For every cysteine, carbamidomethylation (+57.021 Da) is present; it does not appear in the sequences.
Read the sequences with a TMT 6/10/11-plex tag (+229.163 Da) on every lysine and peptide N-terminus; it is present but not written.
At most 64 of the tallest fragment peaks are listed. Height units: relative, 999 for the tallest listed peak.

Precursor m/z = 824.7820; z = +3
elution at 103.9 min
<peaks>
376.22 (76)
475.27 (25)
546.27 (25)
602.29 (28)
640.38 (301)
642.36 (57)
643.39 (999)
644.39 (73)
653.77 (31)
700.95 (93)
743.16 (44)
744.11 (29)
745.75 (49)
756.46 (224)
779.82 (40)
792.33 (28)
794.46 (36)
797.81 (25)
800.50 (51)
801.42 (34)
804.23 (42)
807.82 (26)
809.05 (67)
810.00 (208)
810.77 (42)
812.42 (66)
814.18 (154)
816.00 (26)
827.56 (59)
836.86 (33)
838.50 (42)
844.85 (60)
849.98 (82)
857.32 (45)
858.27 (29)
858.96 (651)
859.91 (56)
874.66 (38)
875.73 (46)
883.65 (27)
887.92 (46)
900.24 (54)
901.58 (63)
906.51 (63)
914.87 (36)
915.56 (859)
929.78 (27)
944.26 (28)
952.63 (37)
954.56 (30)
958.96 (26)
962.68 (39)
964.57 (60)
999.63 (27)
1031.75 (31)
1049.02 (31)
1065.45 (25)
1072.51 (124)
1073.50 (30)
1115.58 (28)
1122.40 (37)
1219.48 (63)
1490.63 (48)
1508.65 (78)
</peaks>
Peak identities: 643.39 (y4), 915.56 (b15++), 858.96 (b14++), 756.46 (y5), 814.18 (b13-H2O++), 1072.51 (b8), 700.95 (y11++), 849.98 (b14-H2O++), 1508.65 (b12), 376.22 (y1), 644.39 (y4 isotope), 901.58 (y15++), 1219.48 (b9), 964.57 (y7), 827.56 (y6), 1490.63 (b12-H2O), 1049.02 (b18++), 653.77 (b10++), 999.63 (b17++), 475.27 (y2), 546.27 (y3)
Likeliest peptide: PTWGTQGDFSTTHALPAVK
ID confidence: very strong
Other contenders: n/a
PTMs: only the fixed ones
Elemental formula: C107[13C]8H176N26[15N]2O32
Mass error: +1.1 ppm
Backbone bonds with an ion: 11 of 18
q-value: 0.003
Observed mass: 2471.324 Da
Order not shown by the fragments: P1-G4, T5-D8

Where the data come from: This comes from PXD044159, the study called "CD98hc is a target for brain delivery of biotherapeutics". The sample was taken from Homo sapiens. Protease for the digest: trypsin. Instrument = Orbitrap Fusion; fragmentation = CID. Expect fragment mass errors of up to 0.5 m/z.